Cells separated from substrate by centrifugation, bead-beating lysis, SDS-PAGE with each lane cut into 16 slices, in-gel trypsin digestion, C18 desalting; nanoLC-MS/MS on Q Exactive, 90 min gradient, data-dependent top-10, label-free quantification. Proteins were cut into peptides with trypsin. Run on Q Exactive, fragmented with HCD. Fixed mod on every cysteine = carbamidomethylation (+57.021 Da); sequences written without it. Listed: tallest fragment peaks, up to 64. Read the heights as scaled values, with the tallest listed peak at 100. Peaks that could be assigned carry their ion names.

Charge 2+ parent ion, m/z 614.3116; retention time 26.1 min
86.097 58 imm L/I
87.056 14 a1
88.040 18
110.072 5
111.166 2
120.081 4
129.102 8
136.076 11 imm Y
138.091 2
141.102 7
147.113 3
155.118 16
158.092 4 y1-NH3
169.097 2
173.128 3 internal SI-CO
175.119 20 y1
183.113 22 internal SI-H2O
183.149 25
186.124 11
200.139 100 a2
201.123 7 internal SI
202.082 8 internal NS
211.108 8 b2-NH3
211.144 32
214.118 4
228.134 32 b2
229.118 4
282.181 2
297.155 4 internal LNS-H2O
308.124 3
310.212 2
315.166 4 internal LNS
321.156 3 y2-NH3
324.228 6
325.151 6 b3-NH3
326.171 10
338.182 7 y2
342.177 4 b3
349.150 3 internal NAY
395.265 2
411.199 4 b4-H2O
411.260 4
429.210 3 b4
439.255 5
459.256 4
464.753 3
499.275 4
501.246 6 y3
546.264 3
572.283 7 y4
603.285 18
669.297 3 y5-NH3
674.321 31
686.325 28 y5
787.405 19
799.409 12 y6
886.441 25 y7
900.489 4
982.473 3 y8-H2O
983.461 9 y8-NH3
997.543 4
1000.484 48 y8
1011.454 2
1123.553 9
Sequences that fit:
1) NLNSINAYYR: 99%
Formula: C54H82N16O17
Explained intensity: 62%
Bonds covered: 8 of 9
Protein match: Glucose-1-phosphate adenylyltransferase, GlgD subunit (Cthe_3167, A3DK83)
Observed mass: 1226.609 Da